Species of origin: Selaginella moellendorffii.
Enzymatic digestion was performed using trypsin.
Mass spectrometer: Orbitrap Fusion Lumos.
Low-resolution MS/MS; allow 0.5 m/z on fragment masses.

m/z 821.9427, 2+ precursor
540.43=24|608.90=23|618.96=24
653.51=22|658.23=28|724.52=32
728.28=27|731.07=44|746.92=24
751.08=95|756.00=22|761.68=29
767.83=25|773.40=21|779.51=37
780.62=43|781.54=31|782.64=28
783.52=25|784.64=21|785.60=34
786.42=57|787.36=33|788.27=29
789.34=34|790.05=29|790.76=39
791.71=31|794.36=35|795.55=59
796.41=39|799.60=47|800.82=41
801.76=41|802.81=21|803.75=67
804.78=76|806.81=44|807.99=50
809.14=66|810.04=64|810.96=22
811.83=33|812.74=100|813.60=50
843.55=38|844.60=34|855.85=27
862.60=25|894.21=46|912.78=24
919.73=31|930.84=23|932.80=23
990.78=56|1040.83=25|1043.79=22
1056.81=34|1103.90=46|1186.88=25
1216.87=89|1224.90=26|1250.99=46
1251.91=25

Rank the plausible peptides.
AAHIM[+15.9949]IATGTGIAPFR
Conf.: 98%
Alternatives: none

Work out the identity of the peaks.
{"b5": 540.43, "b6": 653.51, "b7": 724.52, "y14^2": 751.08, "y7": 761.68, "y9": 919.73, "y10": 990.78, "b11": 1040.83, "y11": 1103.90, "b13": 1224.90, "y12": 1250.99, "y12 isotope": 1251.91}

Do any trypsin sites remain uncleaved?
It has none.

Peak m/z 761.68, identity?
You are looking at y7 at m/z 761.68, which corresponds to the last 7 residues (TGIAPFR), charge 1+.

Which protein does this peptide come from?
Ferredoxin--NADP reductase, chloroplastic (SELMODRAFT_179376, D8SFS1), residues 199 to 214; number of other genes with the same peptide: 1.

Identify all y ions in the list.
y7, y9, y10, y11, y12 and y14.